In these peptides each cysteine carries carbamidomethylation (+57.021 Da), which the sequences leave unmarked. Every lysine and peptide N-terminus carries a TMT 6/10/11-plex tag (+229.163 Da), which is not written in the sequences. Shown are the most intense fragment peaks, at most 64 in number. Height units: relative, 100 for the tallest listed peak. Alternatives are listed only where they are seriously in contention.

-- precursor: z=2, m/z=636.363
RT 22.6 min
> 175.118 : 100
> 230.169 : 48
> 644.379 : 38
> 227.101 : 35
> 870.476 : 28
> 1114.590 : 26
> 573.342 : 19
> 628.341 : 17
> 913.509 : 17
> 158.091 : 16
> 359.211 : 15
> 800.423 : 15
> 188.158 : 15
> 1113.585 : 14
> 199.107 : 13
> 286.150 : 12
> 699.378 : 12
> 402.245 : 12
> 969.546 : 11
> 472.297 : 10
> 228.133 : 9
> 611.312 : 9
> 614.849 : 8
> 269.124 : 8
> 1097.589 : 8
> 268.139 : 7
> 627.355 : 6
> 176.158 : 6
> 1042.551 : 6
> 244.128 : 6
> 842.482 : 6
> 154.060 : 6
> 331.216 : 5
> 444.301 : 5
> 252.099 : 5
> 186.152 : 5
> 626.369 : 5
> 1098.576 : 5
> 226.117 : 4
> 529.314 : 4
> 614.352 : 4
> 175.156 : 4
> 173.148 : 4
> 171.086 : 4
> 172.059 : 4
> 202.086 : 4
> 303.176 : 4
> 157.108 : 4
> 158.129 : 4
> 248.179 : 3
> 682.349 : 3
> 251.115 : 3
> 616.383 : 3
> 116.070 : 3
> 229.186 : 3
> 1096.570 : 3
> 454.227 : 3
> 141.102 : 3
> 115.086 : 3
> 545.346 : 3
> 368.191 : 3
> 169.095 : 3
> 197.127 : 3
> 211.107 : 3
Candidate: ELTAPEVQR
Estimated probability: 99%
Elemental formula: C52[13C]4H95N14[15N]O18
Monoisotopic mass: 1270.7084 Da
Bonds covered: 7 of 8
Precursor neutral mass: 1270.711 Da
Residues the ladder does not order: P5-E6
Annotation:
> 175.118 : 100 [y1]
> 230.169 : 48 [intact tag]
> 644.379 : 38 [b4]
> 227.101 : 35 [internal-PE]
> 870.476 : 28 [b6]
> 1114.590 : 26 [none]
> 573.342 : 19 [b3]
> 628.341 : 17 [y5]
> 913.509 : 17 [y8]
> 158.091 : 16 [y1-NH3]
> 359.211 : 15 [b1]
> 800.423 : 15 [y7]
> 188.158 : 15 [none]
> 1113.585 : 14 [none]
> 199.107 : 13 [internal-PE-CO]
> 286.150 : 12 [y2-NH3]
> 699.378 : 12 [y6]
> 402.245 : 12 [y3]
> 969.546 : 11 [b7]
> 472.297 : 10 [b2]
> 228.133 : 9 [internal-VQ]
> 611.312 : 9 [y5-NH3]
> 614.849 : 8 [none]
> 269.124 : 8 [none]
> 1097.589 : 8 [b8]
> 268.139 : 7 [none]
> 627.355 : 6 [parent-H2O^2]
> 176.158 : 6 [none]
> 1042.551 : 6 [none]
> 244.128 : 6 [none]
> 842.482 : 6 [a6]
> 154.060 : 6 [none]
> 331.216 : 5 [a1]
> 444.301 : 5 [a2]
> 252.099 : 5 [none]
> 186.152 : 5 [none]
> 626.369 : 5 [b4-H2O]
> 1098.576 : 5 [none]
> 226.117 : 4 [none]
> 529.314 : 4 [none]
> 614.352 : 4 [none]
> 175.156 : 4 [none]
> 173.148 : 4 [none]
> 171.086 : 4 [none]
> 172.059 : 4 [none]
> 202.086 : 4 [none]
> 303.176 : 4 [y2]
> 157.108 : 4 [y1-H2O]
> 158.129 : 4 [none]
> 248.179 : 3 [none]
> 682.349 : 3 [y6-NH3]
> 251.115 : 3 [none]
> 616.383 : 3 [a4]
> 116.070 : 3 [none]
> 229.186 : 3 [none]
> 1096.570 : 3 [none]
> 454.227 : 3 [internal-PEVQ]
> 141.102 : 3 [internal-AP-CO]
> 115.086 : 3 [none]
> 545.346 : 3 [a3]
> 368.191 : 3 [none]
> 169.095 : 3 [internal-AP]
> 197.127 : 3 [none]
> 211.107 : 3 [none]

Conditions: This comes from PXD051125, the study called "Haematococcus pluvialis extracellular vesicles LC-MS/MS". Cleavage enzyme: trypsin.